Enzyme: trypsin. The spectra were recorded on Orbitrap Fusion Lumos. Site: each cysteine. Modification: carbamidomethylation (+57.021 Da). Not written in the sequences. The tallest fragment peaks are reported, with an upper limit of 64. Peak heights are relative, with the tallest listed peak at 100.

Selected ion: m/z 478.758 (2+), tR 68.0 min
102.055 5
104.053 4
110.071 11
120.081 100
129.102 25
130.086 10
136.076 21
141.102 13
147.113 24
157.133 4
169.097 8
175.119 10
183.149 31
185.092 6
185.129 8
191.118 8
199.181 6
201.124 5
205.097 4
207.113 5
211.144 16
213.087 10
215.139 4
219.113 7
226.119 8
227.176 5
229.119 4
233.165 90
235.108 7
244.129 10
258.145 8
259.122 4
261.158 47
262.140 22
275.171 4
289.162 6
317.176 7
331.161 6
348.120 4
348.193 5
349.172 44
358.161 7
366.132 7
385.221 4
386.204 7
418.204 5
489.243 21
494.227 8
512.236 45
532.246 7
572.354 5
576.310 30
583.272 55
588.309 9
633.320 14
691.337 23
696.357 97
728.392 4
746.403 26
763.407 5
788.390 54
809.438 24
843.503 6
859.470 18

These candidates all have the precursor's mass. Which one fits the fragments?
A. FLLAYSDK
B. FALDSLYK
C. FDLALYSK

Choice A, FLLAYSDK.

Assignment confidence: near certain, 99%
Ion assignments: immonium F at 120.081, y1-H2O at 129.102, y1-NH3 at 130.086, immonium Y at 136.076, y1 at 147.113, int. LA-CO at 157.133, int. LA at 185.129, int. LL-CO at 199.181, int. AY-CO at 207.113, int. LL at 227.176, a2 at 233.165, int. AY at 235.108, y2-H2O at 244.129, b2 at 261.158, y2 at 262.140, y3-H2O at 331.161, int. YSD-H2O at 348.120, int. LAY at 348.193, y3 at 349.172, int. YSD at 366.132, y4-H2O at 494.227, y4 at 512.236, y5 at 583.272, y6 at 696.357, y7 at 809.438
Likely co-fragmented peptide: IDEVCDLVAENR, 3+, precursor 478.23. Ions: y1 at 175.119, b2 at 229.119, y2 at 289.162, b3 at 358.161, y3 at 418.204, y4 at 489.243, y5 at 588.309